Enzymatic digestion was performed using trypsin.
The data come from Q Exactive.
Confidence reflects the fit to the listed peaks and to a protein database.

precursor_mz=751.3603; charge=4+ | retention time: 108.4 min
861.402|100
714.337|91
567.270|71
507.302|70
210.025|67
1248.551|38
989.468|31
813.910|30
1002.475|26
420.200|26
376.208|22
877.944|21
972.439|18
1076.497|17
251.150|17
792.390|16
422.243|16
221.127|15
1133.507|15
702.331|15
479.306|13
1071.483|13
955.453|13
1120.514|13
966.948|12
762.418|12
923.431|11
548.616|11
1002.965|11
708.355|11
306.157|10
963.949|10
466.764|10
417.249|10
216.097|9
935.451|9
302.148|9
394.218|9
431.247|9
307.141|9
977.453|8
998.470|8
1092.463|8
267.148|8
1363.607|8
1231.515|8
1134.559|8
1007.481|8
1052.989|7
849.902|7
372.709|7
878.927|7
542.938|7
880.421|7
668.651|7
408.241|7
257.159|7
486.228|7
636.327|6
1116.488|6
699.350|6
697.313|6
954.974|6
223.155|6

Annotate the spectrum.
306.157 = y2 | 420.200 = y3 | 567.270 = y4 | 714.337 = y5 | 861.402 = y6 | 989.468 = y7 | 1076.497 = y8 | 1133.507 = y9 | 1248.551 = y10 | 1071.483 = y19^2 | 257.159 = b3 | 394.218 = b4 | 507.302 = b5 | 221.127 = b7^3 | 762.418 = b8 | 431.247 = b9^2 | 466.764 = b10^2 | 636.327 = b13^2 | 708.355 = b15^2 | 813.910 = b17^2 | 542.938 = b17^3 | 877.944 = b18^2 | 935.451 = b19^2 | 963.949 = b20^2 | 1007.481 = b21^2 | 697.313 = y5-NH3 | 972.439 = y7-NH3 | 1116.488 = y9-NH3 | 1231.515 = y10-NH3 | 376.208 = b4-H2O | 372.709 = b8-H2O^2 | 422.243 = b9-H2O^2 | 699.350 = b15-H2O^2 | 954.974 = b20-H2O^2 | 955.453 = b20-NH3^2 | 998.470 = b21-H2O^2 | 479.306 = a5 | 216.097 = int. SQ | 223.155 = int. HL-CO | 251.150 = int. HL

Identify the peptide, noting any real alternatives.
AGKHLPGTVAMAHSGPNQN[Deamidated]GSQFFFNMR - 99%

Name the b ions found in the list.
b3, b4, b5, b7, b8, b9, b10, b13, b15, b17, b18, b19, b20 and b21.

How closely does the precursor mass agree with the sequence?
From the calculated m/z, 751.3592, an error of +1.5 ppm follows.

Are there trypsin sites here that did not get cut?
Missed cleavage count: 1; located after K3.

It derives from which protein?
Peptidyl-prolyl cis-trans isomerase (C3747_22g231, A0A2V2X892, Trypanosoma cruzi), residues 122 to 149; it is shared, with other genes numbering 2.